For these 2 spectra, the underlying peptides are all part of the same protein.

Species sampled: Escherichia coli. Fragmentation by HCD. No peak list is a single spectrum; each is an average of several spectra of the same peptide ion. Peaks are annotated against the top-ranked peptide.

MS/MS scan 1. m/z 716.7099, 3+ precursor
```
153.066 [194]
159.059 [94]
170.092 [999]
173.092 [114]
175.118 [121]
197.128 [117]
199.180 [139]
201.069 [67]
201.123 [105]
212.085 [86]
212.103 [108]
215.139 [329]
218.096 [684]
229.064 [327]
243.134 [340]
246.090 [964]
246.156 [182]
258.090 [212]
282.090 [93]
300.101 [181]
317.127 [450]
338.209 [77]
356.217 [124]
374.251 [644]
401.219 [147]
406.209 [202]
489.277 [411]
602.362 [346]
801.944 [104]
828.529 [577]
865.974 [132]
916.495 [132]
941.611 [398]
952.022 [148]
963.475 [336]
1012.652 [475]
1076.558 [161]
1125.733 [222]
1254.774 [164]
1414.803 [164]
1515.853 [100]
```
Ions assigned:
y3: 374.251
y4: 489.277
y5: 602.362
y7: 828.529
y8: 941.611
y9: 1012.652
y10: 1125.733
y11: 1254.774
y12: 1414.803
y13: 1515.853
y14^2: 801.944
y16^2: 865.974
y17^2: 916.495
y18^2: 952.022
b2: 246.090
b3: 317.127
b2-NH3: 229.064
b3-NH3: 300.101
a2: 218.096
internal AT: 173.092
internal EL-CO: 215.139
internal EL: 243.134
Sequence: NMATGASTC[Carbamidomethyl]ELAILLIDARK, probability 99%

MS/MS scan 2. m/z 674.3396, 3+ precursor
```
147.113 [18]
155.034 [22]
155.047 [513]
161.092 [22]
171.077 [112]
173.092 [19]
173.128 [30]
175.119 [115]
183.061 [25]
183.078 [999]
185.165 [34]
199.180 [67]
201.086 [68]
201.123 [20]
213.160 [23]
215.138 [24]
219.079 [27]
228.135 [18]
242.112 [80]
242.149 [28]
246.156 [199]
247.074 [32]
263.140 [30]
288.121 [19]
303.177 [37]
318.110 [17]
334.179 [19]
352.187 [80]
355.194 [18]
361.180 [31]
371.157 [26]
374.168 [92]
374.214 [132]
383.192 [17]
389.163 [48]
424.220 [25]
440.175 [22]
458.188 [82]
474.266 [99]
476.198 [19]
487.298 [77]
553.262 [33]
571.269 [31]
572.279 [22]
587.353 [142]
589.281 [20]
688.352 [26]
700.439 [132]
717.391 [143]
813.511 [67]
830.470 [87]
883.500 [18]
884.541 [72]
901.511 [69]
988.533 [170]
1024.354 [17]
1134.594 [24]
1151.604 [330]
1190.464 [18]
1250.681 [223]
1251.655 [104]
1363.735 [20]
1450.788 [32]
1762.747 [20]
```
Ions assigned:
y1: 175.119
y2: 246.156
y3: 361.180
y4: 474.266
y5: 587.353
y6: 700.439
y7: 813.511
y8: 884.541
b2: 247.074
b3: 318.110
b10: 1024.354
b12-H2O: 1190.464
a2: 219.079
Sequence: N[Deamidated]MATGASTC[Carbamidomethyl]ELAILLIDAR, probability 99%

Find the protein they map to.
Sulfate adenylyltransferase subunit 1 (cysN, P23845).

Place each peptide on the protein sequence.
NMATGASTCELAILLIDAR (123-141), NMATGASTCELAILLIDARK (123-142).

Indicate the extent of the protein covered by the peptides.
20 of its 475 residues (4%).